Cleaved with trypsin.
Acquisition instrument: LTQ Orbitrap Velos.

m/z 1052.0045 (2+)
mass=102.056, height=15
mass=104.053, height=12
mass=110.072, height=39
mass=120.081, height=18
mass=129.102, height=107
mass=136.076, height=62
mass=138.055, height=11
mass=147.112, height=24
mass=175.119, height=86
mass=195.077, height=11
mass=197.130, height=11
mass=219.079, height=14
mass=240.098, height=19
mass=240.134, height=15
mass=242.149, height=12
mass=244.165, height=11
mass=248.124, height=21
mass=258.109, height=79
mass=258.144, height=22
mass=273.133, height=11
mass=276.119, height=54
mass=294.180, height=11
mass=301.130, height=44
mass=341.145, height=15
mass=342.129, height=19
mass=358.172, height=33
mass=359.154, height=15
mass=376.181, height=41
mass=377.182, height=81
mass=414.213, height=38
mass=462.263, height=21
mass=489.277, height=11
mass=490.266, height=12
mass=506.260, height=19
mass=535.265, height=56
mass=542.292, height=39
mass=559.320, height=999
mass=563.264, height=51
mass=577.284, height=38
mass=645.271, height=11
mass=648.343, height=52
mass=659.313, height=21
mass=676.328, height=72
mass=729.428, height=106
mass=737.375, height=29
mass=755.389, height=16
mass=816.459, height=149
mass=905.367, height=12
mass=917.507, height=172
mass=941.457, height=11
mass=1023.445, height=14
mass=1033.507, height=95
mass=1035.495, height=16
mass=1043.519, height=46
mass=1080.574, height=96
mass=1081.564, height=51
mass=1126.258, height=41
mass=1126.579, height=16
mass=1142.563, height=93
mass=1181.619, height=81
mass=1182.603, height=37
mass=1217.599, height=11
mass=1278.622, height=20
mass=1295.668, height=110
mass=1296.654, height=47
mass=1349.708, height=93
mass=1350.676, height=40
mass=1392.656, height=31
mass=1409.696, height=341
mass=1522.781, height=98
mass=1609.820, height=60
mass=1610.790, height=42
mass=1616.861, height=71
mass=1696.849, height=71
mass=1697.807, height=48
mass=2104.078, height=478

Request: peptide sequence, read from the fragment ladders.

Given a precursor m/z of 1052.0045 and a charge of 2+, the neutral mass equals 2101.994 Da.

Start at 19.018 (water plus a proton) and follow the y series from the C-terminus:
y1 175.119: +156.101 = R
y ion 462.263: +287.144 = a gap that fits M + R, or T + W (order open)
y ion 559.320: +97.057 = P
y ion 729.428: +170.108 = a gap that fits A + V, or G + L/I (order open)
y ion 816.459: +87.031 = S
y ion 917.507: +101.048 = T
y ion 1080.574: +163.067 = Y
y ion 1181.619: +101.045 = T
y ion 1295.668: +114.049 = N
y ion 1409.696: +114.028 = N
y ion 1522.781: +113.085 = L/I
y ion 1609.820: +87.039 = S
y ion 1696.849: +87.029 = S
Subtract the last y ion from the whole peptide (MH+): 406.15 = an unread stretch

b ladder from the N-terminus, baseline proton = 1.007:
b ion 276.119: +275.112 = a gap that fits F + Q, or K + M(+15.99), or M(+15.99) + Q (order open)
b ion 1023.445: +747.326 = an unread stretch

Across the two ladders, b 276.119 to the complement of y 1696.849: 131.04 = M

The steps fix <275.112>MSSLNNTYTS<170.108>P<287.144>R, where a mass stands for residues that they leave open. Any L could be I.

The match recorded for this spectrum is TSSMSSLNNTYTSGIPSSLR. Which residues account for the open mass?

275.112 = TSS (calculated 275.112)
170.108 = GI (calculated 170.106)
287.144 = SSL (calculated 287.148)
Its calculated mass is 2101.995 Da, and the precursor gives 2101.994.

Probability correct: 0.99
Assigned peaks:
y5+ 559.320
y13+ 1409.696
y9+ 917.507
y8+ 816.459
y12+ 1295.668
y7+ 729.428
y14+ 1522.781
y10+ 1080.574
y1+ 175.119
y11+ 1181.619
b3-H2O+ 258.109
y16+ 1696.849
Imm-Y 136.076
y15+ 1609.820
b3+ 276.119
y12++ 648.343
y5-NH3+ 542.292
internal SGI 258.144
a3+ 248.124
y4+ 462.263
y12-NH3+ 1278.622
internal SGI-H2O 240.134
internal SM 219.079
b10+ 1023.445
b9-NH3+ 905.367
Imm-M 104.053